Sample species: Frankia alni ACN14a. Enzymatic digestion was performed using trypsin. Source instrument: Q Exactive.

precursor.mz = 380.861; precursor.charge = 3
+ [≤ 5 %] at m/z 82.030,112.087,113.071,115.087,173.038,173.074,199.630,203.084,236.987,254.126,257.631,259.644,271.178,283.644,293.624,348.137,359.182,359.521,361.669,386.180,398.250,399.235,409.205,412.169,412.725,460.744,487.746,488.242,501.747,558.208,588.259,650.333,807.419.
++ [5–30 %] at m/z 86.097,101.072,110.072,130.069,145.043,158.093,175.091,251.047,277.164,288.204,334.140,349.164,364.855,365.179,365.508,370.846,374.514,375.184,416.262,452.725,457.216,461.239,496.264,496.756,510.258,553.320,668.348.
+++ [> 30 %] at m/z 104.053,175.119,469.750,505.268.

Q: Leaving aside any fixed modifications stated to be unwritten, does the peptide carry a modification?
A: No modifications to list.

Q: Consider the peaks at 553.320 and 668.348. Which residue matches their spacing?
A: gap=115.028; residue=aspartate (D); residue mass=115.027

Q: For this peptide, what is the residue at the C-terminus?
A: Arginine, written R.

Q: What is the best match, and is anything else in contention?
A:
  MANRDHQIR: 0.99

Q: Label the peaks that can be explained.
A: 86.097 = imm. L/I, 101.072 = imm. Q, 104.053 = imm. M, 110.072 = imm. H, 112.087 = imm. R-NH3, 158.093 = y1-NH3, 175.091 = a2, 175.119 = y1, 203.084 = b2, 271.178 = y2-NH3, 277.164 = y4 2+, 288.204 = y2, 375.184 = precursor-NH3 3+, 386.180 = int NRD, 398.250 = y3-H2O, 399.235 = y3-NH3, 412.725 = y6 2+, 416.262 = y3, 457.216 = int ANRD, 460.744 = y7-H2O 2+, 461.239 = y7-NH3 2+, 469.750 = y7 2+, 496.264 = y8-H2O 2+, 496.756 = y8-NH3 2+, 505.268 = y8 2+, 553.320 = y4, 588.259 = b5, 650.333 = y5-H2O, 668.348 = y5, 807.419 = y6-NH3

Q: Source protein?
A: Ribonuclease J (rnj, Q0RDU7), residues 321 to 329.

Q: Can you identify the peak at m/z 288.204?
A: At m/z 288.204: y2, corresponding to the last 2 residues (IR), charge 1+.